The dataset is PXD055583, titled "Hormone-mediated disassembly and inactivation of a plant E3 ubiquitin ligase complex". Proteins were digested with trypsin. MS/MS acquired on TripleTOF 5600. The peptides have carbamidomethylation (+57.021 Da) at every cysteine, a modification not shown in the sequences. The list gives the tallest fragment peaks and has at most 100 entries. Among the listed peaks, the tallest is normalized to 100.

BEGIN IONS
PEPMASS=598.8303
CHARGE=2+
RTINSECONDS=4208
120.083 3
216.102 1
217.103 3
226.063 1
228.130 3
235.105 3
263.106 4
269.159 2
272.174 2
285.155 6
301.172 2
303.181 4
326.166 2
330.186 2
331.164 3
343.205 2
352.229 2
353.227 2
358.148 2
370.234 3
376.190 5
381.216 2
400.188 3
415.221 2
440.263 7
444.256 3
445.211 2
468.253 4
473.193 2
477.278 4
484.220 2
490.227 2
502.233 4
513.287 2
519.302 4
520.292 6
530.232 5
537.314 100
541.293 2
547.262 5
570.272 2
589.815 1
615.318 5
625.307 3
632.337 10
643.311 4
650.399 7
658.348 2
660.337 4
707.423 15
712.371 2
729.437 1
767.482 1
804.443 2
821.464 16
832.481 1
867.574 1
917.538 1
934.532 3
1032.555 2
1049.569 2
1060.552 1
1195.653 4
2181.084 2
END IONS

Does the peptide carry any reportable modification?
Nope.

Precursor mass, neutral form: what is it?
The neutral mass is 1195.646 Da, from (m/z − 1.00728) × 2.

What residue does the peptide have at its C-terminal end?
Arginine (R)

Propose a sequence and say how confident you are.
FDLNGIPPAPR, 99%

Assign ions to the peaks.
F immonium 120.08, a2 235.11, b2 263.11, y5 2+ 269.16, y2 272.17, internal-LNG 285.16, y3 343.21, b3 376.19, y4 440.26, b4 490.23, y5-NH3 520.29, b5-NH3 530.23, y5 537.31, b5 547.26, precursor-H2O 2+ 589.82, a6 632.34, b6-NH3 643.31, y6 650.40, b6 660.34, y7 707.42, y8-NH3 804.44, y8 821.46, y9-NH3 917.54, y9 934.53, y10-NH3 1032.56, y10 1049.57

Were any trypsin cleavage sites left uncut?
No, none.

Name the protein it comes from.
Heat shock 70 kDa protein BIP1 (BIP1, Q9LKR3), residues 490 to 500 (not unique: other genes encoding it, 2).

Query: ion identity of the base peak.
The m/z 537.314 peak is y5, meaning the last 5 residues (PPAPR), charge 1+.